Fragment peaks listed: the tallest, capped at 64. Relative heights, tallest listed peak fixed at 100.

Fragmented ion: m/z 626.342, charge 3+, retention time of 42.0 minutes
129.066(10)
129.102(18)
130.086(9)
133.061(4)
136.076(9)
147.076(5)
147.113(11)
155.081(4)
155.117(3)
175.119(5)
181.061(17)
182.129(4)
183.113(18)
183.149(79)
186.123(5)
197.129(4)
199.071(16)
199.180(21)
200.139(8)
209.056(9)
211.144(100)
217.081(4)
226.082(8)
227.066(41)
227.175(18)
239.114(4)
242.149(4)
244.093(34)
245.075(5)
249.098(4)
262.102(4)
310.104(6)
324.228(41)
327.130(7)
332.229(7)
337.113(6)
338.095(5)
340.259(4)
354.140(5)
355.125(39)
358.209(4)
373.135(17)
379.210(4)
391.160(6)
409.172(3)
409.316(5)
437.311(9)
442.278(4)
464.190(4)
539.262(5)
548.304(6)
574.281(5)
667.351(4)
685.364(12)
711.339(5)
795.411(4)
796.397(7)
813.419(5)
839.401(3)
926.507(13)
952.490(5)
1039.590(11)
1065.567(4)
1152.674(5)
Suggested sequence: none found

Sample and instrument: Enzymatic digestion was performed using trypsin. Spectra were acquired by HCD fragmentation.